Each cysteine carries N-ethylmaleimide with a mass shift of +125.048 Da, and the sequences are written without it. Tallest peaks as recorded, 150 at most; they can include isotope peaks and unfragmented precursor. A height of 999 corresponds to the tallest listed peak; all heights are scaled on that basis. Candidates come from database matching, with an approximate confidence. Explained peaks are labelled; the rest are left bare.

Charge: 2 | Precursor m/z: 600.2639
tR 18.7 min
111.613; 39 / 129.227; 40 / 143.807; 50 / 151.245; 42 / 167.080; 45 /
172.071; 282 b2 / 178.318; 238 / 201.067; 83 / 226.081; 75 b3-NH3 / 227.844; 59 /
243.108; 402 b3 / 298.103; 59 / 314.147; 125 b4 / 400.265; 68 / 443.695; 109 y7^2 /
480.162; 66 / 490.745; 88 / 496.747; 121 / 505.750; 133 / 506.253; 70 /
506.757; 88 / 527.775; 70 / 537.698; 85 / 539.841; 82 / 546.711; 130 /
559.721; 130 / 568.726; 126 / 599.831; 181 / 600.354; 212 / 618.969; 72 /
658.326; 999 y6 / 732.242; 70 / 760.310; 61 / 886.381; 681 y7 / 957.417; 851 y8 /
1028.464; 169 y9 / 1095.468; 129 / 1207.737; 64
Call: NGAACPNSNAR, highly likely, 90%
PTMs: only the fixed ones
Molecular formula: C46H74N18O18S
Calculated monoisotopic mass: 1198.5149 Da
Intensity explained: 58%
Bond coverage: 4 of 10
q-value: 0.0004
Order not shown by the fragments: N1-G2, P6-R11

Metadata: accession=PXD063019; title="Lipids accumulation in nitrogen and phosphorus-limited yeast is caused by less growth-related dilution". Species listed for the study: Yarrowia lipolytica and Rhodotorula toruloides. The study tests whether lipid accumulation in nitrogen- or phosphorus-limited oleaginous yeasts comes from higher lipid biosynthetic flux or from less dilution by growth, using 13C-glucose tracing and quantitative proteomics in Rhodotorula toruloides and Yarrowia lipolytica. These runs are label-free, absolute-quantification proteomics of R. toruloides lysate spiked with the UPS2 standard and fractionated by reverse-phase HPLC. Sample conditions: strain: IFO0880; material: cells; method: label-free data-dependent acquisition, Orbitrap Fusion Lumos. Enzymatic digestion was performed using trypsin. These are HCD spectra.